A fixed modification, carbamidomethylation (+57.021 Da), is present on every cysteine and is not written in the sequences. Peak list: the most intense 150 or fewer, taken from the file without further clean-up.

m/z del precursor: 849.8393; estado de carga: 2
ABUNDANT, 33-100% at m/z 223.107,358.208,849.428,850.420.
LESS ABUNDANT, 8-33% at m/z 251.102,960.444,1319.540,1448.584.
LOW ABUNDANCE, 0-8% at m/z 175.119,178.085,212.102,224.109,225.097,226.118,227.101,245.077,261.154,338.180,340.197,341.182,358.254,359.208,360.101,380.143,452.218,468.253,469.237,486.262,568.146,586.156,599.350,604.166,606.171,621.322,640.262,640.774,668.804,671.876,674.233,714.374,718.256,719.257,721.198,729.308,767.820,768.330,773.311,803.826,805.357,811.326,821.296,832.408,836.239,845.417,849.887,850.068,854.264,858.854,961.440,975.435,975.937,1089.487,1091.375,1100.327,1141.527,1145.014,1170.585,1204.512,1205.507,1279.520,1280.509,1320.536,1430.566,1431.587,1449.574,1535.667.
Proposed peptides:
- SYEDDEDMDLQPNK | 0.99
Modifications: none | Molecular formula: C69H103N17O31S | Calculated monoisotopic mass: 1697.6727 Da | Precursor error: -5.1 ppm | Intensity explained: 52% | Bond coverage: 11 of 13 | Order not fixed by the main ion series: S1-Y2, N13-K14
Matched peaks: 261.154 [y2 +NK], 358.208 [y3 +P], 486.262 [y4 +Q], 599.350 [y5 +L], 714.374 [y6 +D], 845.417 [y7 +M], 960.444 [y8 +D], 1089.487 [y9 +E], 1204.512 [y10 +D], 1319.540 [y11 +D], 1448.584 [y12 +E], 251.102 [b2 +SY], 380.143 [b3 +E], 854.264 [b7], 1100.327 [b9 +MD], 340.197 [y3-H2O], 341.182 [y3-NH3], 468.253 [y4-H2O], 469.237 [y4-NH3], 1430.566 [y12-H2O], 223.107 [a2], 212.102 [int(PN)], 226.118 [int(QP)], 245.077 [int(ED)], 360.101 [int(EDD)], 224.109 [a2 isotope], 359.208 [y3 isotope], 961.440 [y8 isotope], 1205.507 [y10 isotope], 1320.536 [y11 isotope]

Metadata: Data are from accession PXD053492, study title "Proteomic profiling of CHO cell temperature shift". The sample derives from Cricetulus griseus. Sample conditions: strain: CHO-K1 (monoclonal antibody producing); material: cells; medium: SFM-II; treatment: temperature shift to 31 °C. Cleavage enzyme: trypsin. MS/MS on Orbitrap Eclipse, fragmentation by HCD.